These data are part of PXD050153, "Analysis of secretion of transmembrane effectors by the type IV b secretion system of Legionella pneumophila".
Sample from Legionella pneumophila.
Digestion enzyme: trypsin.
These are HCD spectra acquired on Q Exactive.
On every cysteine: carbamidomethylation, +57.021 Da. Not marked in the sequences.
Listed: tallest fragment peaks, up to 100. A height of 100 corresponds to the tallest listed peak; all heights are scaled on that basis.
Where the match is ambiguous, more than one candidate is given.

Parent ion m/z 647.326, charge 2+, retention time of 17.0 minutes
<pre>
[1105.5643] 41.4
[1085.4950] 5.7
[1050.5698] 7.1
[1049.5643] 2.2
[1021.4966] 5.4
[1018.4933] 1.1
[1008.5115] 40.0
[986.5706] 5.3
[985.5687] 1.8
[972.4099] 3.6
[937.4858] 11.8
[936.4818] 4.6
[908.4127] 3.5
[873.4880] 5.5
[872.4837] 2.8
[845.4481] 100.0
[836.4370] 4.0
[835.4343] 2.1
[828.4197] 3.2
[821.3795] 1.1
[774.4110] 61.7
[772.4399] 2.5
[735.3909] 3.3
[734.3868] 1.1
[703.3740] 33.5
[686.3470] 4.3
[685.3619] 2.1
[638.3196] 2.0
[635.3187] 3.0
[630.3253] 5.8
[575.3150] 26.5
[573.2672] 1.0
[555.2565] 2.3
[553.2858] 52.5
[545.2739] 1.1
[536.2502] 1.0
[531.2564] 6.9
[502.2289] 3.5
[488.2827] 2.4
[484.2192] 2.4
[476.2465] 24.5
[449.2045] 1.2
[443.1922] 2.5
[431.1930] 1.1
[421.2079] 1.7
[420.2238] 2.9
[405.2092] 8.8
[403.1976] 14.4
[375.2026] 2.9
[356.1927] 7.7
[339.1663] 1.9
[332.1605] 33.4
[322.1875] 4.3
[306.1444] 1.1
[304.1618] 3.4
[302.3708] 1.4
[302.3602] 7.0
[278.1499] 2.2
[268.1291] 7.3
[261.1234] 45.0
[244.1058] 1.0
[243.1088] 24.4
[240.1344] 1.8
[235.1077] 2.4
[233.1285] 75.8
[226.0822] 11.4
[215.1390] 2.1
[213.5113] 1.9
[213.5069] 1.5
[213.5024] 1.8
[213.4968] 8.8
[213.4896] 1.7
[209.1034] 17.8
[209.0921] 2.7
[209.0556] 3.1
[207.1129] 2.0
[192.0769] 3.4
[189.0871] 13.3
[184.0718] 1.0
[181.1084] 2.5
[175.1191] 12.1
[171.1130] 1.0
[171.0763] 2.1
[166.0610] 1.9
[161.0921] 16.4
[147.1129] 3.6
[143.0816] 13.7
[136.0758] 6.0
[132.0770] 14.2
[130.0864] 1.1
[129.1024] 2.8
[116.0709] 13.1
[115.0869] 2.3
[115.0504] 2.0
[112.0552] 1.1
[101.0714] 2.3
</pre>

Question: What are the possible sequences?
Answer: STPYAAQVATER (0.99)

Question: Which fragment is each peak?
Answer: 175.1191 y1, 304.1618 y2, 405.2092 y3, 476.2465 y4, 575.3150 y5, 703.3740 y6, 774.4110 y7, 845.4481 y8, 1008.5115 y9, 1105.5643 y10, 553.2858 y10^2+, 189.0871 b2, 449.2045 b4, 685.3619 y6-H2O, 686.3470 y6-NH3, 828.4197 y8-NH3, 171.0763 b2-H2O, 268.1291 b3-H2O, 431.1930 b4-H2O, 502.2289 b5-H2O, 573.2672 b6-H2O, 161.0921 a2, 421.2079 a4, 638.3196 parent-H2O^2+, 115.0869 internal AA-CO, 143.0816 internal AA, 171.1130 internal VA, 207.1129 internal YA-CO, 233.1285 internal PY-CO, 235.1077 internal YA, 261.1234 internal PY, 306.1444 internal YAA, 332.1605 internal PYA, 403.1976 internal PYAA, 531.2564 internal PYAAQ, 630.3253 internal PYAAQV, 101.0714 imm Q, 136.0758 imm Y

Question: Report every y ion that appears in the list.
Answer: y1, y2, y3, y4, y5, y6, y7, y8, y9 and y10.

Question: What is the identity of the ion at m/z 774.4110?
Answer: The peak at m/z 774.4110 is y7: the last 7 residues (AQVATER), charge 1+.